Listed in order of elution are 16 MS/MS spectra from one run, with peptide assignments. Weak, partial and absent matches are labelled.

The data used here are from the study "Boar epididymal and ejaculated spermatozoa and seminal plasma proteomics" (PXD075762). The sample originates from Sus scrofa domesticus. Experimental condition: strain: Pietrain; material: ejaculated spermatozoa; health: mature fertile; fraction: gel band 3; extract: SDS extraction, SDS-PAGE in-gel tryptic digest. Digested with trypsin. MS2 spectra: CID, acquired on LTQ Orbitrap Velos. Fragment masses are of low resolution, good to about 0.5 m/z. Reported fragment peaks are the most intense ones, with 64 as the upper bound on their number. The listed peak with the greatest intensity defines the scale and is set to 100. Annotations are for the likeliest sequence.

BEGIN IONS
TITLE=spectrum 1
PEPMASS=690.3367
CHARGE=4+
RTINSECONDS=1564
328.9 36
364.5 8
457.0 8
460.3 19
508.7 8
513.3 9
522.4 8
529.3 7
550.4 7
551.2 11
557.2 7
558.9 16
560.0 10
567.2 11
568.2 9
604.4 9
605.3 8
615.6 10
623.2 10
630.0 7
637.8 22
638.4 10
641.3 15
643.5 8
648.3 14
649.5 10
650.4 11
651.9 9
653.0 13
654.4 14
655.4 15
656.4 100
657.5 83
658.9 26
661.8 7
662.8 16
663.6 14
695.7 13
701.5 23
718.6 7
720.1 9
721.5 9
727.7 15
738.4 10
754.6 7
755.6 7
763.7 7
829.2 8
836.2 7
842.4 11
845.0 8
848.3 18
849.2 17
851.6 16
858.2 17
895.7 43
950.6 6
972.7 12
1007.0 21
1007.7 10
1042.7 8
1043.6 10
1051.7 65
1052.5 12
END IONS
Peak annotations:
y4: 460.3
y6 +PV: 656.4
y6++: 328.9
y7++ +A: 364.5
y14++: 721.5
y17++ +GES: 858.2
b10: 1043.6
b10++: 522.4
b12++ +GE: 615.6
b13++ +S: 658.9
b17++: 895.7
b19++ +PG: 972.7
b21++ +SA: 1051.7
y6-H2O: 638.4
y10-H2O: 950.6
b7-H2O: 738.4
b21-H2O++: 1042.7
First choice: SQSARPESSIGESSKEEPGSAPVSPTR picked at isotope +1 - fairly confident
Precursor neutral mass: 2757.318 Da (M+1 peak)

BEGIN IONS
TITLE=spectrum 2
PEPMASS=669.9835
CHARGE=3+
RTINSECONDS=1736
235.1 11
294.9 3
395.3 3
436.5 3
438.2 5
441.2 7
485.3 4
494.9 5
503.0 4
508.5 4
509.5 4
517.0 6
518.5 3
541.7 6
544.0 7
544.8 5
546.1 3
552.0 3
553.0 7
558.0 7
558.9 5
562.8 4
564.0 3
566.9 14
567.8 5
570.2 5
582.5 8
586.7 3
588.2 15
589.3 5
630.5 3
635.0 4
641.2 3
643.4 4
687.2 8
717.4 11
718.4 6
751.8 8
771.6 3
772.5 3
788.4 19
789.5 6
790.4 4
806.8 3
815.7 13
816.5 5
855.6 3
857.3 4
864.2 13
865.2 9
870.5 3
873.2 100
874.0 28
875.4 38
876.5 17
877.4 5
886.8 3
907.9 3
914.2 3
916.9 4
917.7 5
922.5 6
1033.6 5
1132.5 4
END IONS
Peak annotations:
y3 +HER: 441.2
y4 +F: 588.2
y5 +E: 717.4
y6 +A: 788.4
y7 +S: 875.4
y7++: 438.2
y12++: 751.8
y13++ +Q: 815.7
y14++ +D: 873.2
y15++ +V: 922.5
b8: 1033.6
b9 +V: 1132.5
b9++: 566.9
b15++: 916.9
a2: 235.1
y14-H2O++ or y14-NH3++: 864.2
y4 M+1: 589.3
y5 M+1: 718.4
y6 M+1: 789.5
y7 M+1: 876.5
First choice: YVDQERQNVSAEFHER picked at isotope +1 - confident
Precursor neutral mass: 2006.929 Da (M+1 peak)

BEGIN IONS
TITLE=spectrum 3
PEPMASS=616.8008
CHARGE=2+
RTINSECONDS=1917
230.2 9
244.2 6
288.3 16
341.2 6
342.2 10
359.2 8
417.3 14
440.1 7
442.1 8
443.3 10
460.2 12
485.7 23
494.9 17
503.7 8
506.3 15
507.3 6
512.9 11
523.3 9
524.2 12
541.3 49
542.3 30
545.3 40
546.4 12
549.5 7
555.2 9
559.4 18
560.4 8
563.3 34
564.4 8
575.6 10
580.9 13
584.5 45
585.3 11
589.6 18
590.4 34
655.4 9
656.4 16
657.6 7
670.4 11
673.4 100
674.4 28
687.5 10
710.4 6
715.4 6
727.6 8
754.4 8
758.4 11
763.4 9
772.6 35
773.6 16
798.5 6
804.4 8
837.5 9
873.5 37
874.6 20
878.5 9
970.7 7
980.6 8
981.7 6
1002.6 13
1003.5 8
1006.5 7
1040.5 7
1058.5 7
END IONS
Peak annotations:
y2 +LR: 288.3
y3 +E: 417.3
y4 +Q: 545.3
y5 +Q: 673.4
y6 +V: 772.6
y7 +T: 873.5
y8 +E: 1002.6
b2 +DN: 230.2
b3 +E: 359.2
b4 +T: 460.2
b5 +V: 559.4
y5-H2O: 655.4
y5-NH3: 656.4
b3-H2O: 341.2
b3-NH3: 342.2
b4-NH3: 443.3
b5-H2O: 541.3
b7-NH3: 798.5
b9-NH3: 1040.5
y4 M+1: 546.4
b5 M+1: 560.4
y5-NH3 M+1: 657.6
y5 M+1: 674.4
y6 M+1: 773.6
y7 M+1: 874.6
y8 M+1: 1003.5
First choice: DNETVQQELR picked at isotope +1 - confident
Precursor neutral mass: 1231.587 Da (M+1 peak)

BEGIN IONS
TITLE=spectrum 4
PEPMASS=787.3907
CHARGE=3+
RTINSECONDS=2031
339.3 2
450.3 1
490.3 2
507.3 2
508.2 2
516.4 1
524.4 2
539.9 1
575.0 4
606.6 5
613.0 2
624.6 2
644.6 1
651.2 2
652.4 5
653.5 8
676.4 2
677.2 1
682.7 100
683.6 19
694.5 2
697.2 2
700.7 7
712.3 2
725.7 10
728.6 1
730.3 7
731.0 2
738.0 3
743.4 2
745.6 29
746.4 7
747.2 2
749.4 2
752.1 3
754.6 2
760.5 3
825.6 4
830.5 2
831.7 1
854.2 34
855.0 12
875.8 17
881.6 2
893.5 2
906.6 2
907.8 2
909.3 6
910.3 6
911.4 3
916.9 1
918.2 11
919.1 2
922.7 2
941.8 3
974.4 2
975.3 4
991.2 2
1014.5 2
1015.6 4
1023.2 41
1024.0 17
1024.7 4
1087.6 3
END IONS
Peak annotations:
y12: 1014.5
y15++ +GPH: 653.5
y17++ +PS: 745.6
y18++ +C[+57.0215]: 825.6
y19++ +G: 854.2
y20++ +Q: 918.2
y22++ +PL: 1023.2
y22+++: 682.7
y23++ +E: 1087.6
y23+++: 725.7
b5: 524.4
b6 +Q: 652.4
First choice: LAEPLQGC[+57.0215]PSGPHPSAAGGPAATSK picked at isotope +2 - confident
Precursor neutral mass: 2359.150 Da (M+2 peak)

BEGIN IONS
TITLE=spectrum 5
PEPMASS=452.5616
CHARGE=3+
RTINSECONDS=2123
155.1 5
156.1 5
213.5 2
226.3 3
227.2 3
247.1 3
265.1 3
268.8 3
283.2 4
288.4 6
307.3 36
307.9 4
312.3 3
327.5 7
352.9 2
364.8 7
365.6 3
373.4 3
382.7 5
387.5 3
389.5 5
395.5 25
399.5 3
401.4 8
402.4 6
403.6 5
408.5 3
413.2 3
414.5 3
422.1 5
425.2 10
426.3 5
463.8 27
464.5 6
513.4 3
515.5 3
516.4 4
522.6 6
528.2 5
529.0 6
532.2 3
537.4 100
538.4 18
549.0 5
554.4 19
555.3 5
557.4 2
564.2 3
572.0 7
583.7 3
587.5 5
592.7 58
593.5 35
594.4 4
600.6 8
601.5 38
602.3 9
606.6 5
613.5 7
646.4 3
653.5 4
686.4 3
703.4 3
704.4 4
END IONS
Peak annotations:
y1 +H: 156.1
y2 +R: 312.3
y3 +L: 425.2
y4 +E: 554.4
y5 +V: 653.5
y8++ +GSE: 463.8
y9++ +F: 537.4
y10++ +Q: 601.5
b2 +GP: 155.1
b3 +Q: 283.2
b7: 703.4
y4 M+1: 555.3
First choice: GPQFGSEVELRH - confident
Mass error: +0.0 ppm
Precursor neutral mass: 1354.663 Da

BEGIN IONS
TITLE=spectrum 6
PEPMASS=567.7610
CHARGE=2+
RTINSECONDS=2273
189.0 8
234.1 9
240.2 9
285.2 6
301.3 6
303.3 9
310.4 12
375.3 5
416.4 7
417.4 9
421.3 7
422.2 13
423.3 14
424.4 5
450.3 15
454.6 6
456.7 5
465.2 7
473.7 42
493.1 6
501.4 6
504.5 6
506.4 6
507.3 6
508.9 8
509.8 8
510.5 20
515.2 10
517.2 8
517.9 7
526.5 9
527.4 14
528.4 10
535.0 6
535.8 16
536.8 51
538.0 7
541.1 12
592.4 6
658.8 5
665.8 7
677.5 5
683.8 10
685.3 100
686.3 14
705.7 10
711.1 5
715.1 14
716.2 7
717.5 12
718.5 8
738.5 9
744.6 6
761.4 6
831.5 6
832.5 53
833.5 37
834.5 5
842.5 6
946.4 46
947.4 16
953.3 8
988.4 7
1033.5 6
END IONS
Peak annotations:
y3 +YLK: 423.3
y5 +N[+0.9840]M[+15.9949]: 685.3
y6 +F: 832.5
y7 +N: 946.4
y7++: 473.7
y8 +S: 1033.5
b2 +TS: 189.0
b3 +N: 303.3
b4 +F: 450.3
b8: 988.4
b3-H2O: 285.2
a4: 422.2
y3 M+1: 424.4
y5 M+1: 686.3
y7 M+1: 947.4
First choice: TSNFN[+0.9840]M[+15.9949]YLK - fairly confident
Mass error: +1.0 ppm
Precursor neutral mass: 1133.507 Da

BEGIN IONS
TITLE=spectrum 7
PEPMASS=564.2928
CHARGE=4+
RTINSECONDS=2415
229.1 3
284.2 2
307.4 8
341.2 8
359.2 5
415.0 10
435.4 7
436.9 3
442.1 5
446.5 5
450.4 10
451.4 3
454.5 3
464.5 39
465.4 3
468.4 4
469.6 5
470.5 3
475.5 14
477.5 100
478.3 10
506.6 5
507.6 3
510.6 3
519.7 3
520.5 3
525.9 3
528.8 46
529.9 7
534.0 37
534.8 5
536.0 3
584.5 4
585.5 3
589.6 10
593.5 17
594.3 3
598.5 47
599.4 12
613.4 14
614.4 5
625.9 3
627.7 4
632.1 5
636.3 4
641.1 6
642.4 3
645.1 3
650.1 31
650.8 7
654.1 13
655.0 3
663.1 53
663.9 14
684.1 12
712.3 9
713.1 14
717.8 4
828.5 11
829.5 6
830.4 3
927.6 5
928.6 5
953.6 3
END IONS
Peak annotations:
y6: 613.4
y6++: 307.4
y9 +PQD: 953.6
y9++: 477.5
y10++ +L: 534.0
y11++ +E: 598.5
y12++ +E: 663.1
y13++ +V: 712.3
y13+++: 475.5
y18+++: 684.1
b3 +TTR: 359.2
b5 +PW: 642.4
b7 +GE: 828.5
b7++: 415.0
b8 +V: 927.6
b8++: 464.5
b9++ +E: 528.8
b10++ +E: 593.5
b11++ +L: 650.1
y11-H2O++: 589.6
y6 M+1: 614.4
b7 M+1: 829.5
First choice: TTRPWGEVEELPQDPKGPSK picked at isotope +3 - confident
Precursor neutral mass: 2253.142 Da (M+3 peak)

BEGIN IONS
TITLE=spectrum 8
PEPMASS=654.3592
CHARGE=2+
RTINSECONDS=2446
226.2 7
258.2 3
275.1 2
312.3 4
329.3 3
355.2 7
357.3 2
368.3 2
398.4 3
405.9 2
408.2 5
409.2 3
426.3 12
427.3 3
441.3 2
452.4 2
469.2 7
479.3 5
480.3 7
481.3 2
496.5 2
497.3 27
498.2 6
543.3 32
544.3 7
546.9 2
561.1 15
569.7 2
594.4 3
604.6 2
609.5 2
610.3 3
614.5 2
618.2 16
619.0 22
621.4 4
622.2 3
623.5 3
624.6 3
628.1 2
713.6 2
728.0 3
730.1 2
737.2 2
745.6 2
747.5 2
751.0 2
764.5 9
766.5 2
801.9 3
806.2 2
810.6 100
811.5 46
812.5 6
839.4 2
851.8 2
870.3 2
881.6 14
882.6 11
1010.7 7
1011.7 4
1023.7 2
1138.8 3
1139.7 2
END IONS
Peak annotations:
y5: 543.3
y7 +AV: 713.6
y8 +P: 810.6
y9 +A: 881.6
y9++: 441.3
y10 +E: 1010.7
y11 +Q: 1138.8
y12++ +P: 618.2
b4: 426.3
b5 +A: 497.3
b6 +P: 594.4
b8 +AV: 764.5
y11-H2O++: 561.1
b4-H2O: 408.2
b5-H2O: 479.3
b5-NH3: 480.3
b8-NH3: 747.5
a4: 398.4
a5: 469.2
b4 M+1: 427.3
b5-NH3 M+1: 481.3
b5 M+1: 498.2
y5 M+1: 544.3
y8 M+1: 811.5
y10 M+1: 1011.7
y11 M+1: 1139.7
First choice: APQEAPAVPALSR picked at isotope +1 - confident
Precursor neutral mass: 1306.704 Da (M+1 peak)

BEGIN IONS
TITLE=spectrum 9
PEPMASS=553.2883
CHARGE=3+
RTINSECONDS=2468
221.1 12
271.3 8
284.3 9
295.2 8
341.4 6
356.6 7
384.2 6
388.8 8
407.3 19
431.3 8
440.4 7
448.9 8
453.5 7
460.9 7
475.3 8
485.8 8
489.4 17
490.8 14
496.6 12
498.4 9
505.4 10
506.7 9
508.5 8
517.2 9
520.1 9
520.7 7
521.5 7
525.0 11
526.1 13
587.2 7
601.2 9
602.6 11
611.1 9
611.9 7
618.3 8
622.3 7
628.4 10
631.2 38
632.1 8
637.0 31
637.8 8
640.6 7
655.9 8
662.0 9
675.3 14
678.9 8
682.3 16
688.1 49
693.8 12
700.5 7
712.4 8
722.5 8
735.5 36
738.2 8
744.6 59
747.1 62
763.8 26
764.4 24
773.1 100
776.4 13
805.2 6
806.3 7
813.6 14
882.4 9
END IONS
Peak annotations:
y2 +EM[+15.9949]: 295.2
y5 +SHV: 618.3
y6 +G: 675.3
y7 +T: 776.4
y7++: 388.8
y11++: 631.2
y12++ +I: 688.1
y13++ +L: 744.6
y14++ +G: 773.1
b3 +LGL: 284.3
b8: 882.4
b13++: 682.3
b14++ +E: 747.1
y11-H2O++: 622.3
y13-H2O++ or b7-H2O: 735.5
First choice: LGLIKVEETGSHVEM[+15.9949] - confident
Mass error: +2.3 ppm
Precursor neutral mass: 1656.843 Da

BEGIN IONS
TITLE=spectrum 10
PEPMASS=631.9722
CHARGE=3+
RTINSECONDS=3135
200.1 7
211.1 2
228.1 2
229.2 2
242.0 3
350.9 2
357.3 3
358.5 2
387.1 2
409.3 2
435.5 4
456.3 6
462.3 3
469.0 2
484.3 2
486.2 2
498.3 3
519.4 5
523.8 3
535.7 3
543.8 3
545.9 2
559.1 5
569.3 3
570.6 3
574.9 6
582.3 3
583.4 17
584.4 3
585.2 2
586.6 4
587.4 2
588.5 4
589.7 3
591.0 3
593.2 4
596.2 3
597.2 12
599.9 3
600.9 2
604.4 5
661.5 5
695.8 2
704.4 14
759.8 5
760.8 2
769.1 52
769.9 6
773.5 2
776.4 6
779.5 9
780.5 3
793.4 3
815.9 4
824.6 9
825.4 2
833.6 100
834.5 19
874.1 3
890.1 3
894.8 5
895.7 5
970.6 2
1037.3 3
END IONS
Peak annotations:
y5: 604.4
y7++ +YR: 462.3
y8++ +N: 519.4
y9++ +Q: 583.4
y11++ +EI: 704.4
y12++ +E: 769.1
y13++ +E: 833.6
y14++ +L: 890.1
b2 +NL: 228.1
b3 +E: 357.3
b4 +E: 486.2
b8: 970.6
y13-H2O++: 824.6
b5-H2O: 597.2
a2: 200.1
First choice: NLEEEIQNYREEAQK picked at isotope +1 - confident
Precursor neutral mass: 1892.895 Da (M+1 peak)

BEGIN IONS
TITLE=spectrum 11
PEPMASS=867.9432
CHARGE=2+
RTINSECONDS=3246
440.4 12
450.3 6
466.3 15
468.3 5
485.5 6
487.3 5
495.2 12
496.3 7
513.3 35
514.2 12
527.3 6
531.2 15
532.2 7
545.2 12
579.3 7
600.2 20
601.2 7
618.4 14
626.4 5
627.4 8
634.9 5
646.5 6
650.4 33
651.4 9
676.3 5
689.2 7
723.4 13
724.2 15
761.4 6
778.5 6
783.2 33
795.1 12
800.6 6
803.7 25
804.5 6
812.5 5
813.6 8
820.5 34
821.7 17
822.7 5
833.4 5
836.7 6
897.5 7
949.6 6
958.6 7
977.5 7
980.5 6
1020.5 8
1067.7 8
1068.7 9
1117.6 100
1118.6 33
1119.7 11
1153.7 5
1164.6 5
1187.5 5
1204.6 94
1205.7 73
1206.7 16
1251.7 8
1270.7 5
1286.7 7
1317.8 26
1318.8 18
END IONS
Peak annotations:
y3 +W[+31.9898]TK: 466.3
y4 +L: 579.3
y5 +A: 650.4
y7 +GI: 820.5
y8 +E: 949.6
y9 +A: 1020.5
y10 +P: 1117.6
y11 +S: 1204.6
y12 +I: 1317.8
y13++ +K: 723.4
y14++ +C[+57.0215]: 803.7
b4: 531.2
b5 +S: 618.4
b4-H2O: 513.3
b5-H2O: 600.2
b8-H2O: 897.5
b10-H2O: 1067.7
b12-H2O: 1251.7
y5 M+1: 651.4
y7 M+1: 821.7
y10 M+1: 1118.6
y11 M+1: 1205.7
y12 M+1: 1318.8
First choice: EC[+57.0215]KISPAEGIALW[+31.9898]TK - fairly confident
Mass error: +3.5 ppm
Precursor neutral mass: 1733.872 Da

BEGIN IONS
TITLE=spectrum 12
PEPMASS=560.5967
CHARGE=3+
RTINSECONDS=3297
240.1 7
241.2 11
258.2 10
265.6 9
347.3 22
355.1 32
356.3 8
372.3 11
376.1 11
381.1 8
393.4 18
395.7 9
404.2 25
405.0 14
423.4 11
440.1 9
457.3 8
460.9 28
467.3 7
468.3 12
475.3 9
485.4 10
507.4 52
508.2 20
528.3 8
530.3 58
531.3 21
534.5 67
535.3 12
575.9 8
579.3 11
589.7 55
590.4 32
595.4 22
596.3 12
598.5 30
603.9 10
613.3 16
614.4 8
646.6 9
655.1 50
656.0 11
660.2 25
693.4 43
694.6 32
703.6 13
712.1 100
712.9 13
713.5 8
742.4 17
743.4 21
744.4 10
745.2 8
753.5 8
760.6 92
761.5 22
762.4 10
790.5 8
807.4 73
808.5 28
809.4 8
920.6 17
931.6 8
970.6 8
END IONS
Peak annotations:
y2 +W[+31.9898]R: 393.4
y3 +H: 530.3
y4 +Y: 693.4
y4++: 347.3
y5 +N: 807.4
y6 +I: 920.6
y6++: 460.9
y7++ +F: 534.5
y8++ +Q: 598.5
y9++ +L: 655.1
y10++ +N: 712.1
y10+++: 475.3
y11++ +P: 760.6
y11+++: 507.4
b2 +C[+57.0215]P: 258.2
b3 +N: 372.3
b5 +LQ: 613.3
b6++ +F: 381.1
b9++ +INY: 575.9
b11++ +HW[+31.9898]: 753.5
y5-NH3: 790.5
b2-H2O: 240.1
b3-NH3: 355.1
b4-H2O: 467.3
b4-NH3: 468.3
b5-H2O: 595.4
b8-NH3: 970.6
b4 or b8-H2O++: 485.4
y3 M+1: 531.3
b5 M+1: 614.4
y5 M+1: 808.5
First choice: C[+57.0215]PNLQFINYHW[+31.9898]R - fairly confident
Mass error: +0.5 ppm
Precursor neutral mass: 1678.768 Da

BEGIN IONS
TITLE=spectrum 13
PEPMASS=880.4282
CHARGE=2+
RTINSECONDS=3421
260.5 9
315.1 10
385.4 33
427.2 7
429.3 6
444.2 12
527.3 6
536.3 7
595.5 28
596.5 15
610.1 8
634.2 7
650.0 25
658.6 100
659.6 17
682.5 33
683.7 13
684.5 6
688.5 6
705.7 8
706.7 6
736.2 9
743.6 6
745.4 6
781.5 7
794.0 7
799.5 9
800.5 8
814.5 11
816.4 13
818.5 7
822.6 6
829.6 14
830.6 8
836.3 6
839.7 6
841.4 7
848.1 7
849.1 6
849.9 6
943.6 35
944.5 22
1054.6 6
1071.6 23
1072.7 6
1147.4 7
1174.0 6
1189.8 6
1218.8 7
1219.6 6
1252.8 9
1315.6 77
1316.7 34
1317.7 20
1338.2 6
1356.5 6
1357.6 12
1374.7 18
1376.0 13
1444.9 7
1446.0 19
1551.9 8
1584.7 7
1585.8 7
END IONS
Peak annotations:
y3 +PLR: 385.4
y5 +PL: 595.5
y6 +S: 682.5
y7 +M[+15.9949]: 829.6
y8 +N: 943.6
y9 +Q: 1071.6
y9++: 536.3
y10 +F: 1218.8
y10++: 610.1
y11 +P: 1315.6
y11++: 658.6
y12 +E: 1444.9
b3 +NAE: 315.1
b4 +E: 444.2
b7 +PFQ: 816.4
b12: 1374.7
b14 +PL: 1584.7
y9-NH3: 1054.6
y9-H2O++: 527.3
b4-NH3: 427.2
b7-NH3: 799.5
b10-NH3: 1147.4
b12-NH3: 1357.6
y6 M+1: 683.7
y7 M+1: 830.6
y8 M+1: 944.5
y9 M+1: 1072.7
y11 M+1: 1316.7
b14 M+1: 1585.8
First choice: NAEEPFQNM[+15.9949]SPLPLR picked at isotope +1 - confident
Precursor neutral mass: 1758.842 Da (M+1 peak)

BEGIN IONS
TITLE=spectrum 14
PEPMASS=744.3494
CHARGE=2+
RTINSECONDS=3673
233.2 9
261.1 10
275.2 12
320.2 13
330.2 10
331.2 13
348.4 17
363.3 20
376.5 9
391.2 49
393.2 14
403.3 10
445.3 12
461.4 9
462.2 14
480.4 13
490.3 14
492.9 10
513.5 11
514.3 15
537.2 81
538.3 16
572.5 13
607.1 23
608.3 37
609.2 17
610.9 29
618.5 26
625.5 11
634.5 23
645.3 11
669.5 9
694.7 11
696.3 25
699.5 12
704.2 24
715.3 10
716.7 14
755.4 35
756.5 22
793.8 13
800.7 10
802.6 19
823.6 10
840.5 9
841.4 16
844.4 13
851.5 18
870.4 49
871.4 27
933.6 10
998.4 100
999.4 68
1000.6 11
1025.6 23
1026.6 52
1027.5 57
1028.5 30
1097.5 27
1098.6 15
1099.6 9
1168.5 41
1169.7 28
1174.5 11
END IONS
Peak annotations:
y2 +W[+31.9898]R: 393.2
y3 +S: 480.4
y4 +G: 537.2
y5 +A: 608.3
y6 +F: 755.4
y7 +D: 870.4
y8 +Q: 998.4
y9 +V: 1097.5
y10 +A: 1168.5
y11++ +V: 634.5
b3 +YGV: 320.2
b4 +A: 391.2
b5 +V: 490.3
b7-H2O: 715.3
a5 or y3-H2O: 462.2
y4 M+1: 538.3
y5 M+1: 609.2
y6 M+1: 756.5
y7 M+1: 871.4
y8 M+1: 999.4
y9 M+1: 1098.6
y10 M+1: 1169.7
First choice: YGVAVQDFAGSW[+31.9898]R - fairly confident
Mass error: +0.1 ppm
Precursor neutral mass: 1486.684 Da

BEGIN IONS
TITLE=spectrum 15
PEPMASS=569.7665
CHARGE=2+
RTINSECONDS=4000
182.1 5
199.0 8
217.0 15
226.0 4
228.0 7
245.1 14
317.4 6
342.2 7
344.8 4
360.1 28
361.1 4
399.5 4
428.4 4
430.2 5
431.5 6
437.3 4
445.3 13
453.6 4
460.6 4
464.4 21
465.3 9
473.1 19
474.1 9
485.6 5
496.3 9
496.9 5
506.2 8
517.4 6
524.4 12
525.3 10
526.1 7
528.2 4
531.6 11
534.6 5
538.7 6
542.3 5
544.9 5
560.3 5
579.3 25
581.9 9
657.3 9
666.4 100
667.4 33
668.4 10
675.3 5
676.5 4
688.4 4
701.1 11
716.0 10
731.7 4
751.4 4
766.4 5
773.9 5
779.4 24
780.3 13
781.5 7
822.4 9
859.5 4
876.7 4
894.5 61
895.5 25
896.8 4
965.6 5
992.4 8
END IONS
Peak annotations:
y3 +GLK: 317.4
y4 +F: 464.4
y5 +D: 579.3
y6 +S: 666.4
y7 +L: 779.4
y8 +D: 894.5
b2 +N[+0.9840]E: 245.1
b3 +D: 360.1
b4 +L: 473.1
b5 +S: 560.3
b6 +D: 675.3
b7 +F: 822.4
b9 +GL: 992.4
b2-NH3: 228.0
b3-H2O: 342.2
b5-H2O: 542.3
b6-H2O: 657.3
a2: 217.0
a4: 445.3
b3 M+1: 361.1
y4 M+1: 465.3
y6 M+1: 667.4
y7 M+1: 780.3
y8 M+1: 895.5
First choice: N[+0.9840]EDLSDFGLK - fairly confident
Mass error: -0.5 ppm
Precursor neutral mass: 1137.518 Da

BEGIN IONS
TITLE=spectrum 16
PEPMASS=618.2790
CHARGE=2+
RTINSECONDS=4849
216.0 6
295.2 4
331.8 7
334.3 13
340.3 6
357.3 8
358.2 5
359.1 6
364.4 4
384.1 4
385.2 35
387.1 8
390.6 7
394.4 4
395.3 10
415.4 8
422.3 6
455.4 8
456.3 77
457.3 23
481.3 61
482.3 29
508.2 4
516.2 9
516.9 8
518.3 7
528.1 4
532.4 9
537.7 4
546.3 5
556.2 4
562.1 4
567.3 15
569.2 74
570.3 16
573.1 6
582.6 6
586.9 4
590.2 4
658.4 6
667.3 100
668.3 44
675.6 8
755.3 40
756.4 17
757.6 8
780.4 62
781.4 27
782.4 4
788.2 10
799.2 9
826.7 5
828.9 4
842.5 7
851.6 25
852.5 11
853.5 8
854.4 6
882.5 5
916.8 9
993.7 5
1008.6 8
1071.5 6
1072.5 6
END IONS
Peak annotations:
y3 +C[+57.0215]SK: 394.4
y4 +S: 481.3
y5 +W: 667.3
y5++: 334.3
y6 +L: 780.4
y7 +A: 851.6
y9++ +AL: 518.3
b4: 385.2
b5 +A: 456.3
b6 +L: 569.2
b7 +W: 755.3
b8 +S: 842.5
b10-H2O: 1071.5
a4: 357.3
b5 M+1: 457.3
b6 M+1: 570.3
y5 M+1: 668.3
b7 M+1: 756.4
y6 M+1: 781.4
y7 M+1: 852.5
First choice: C[+39.9949]GALALWSC[+57.0215]SK - leaning
Precursor neutral mass: 1234.543 Da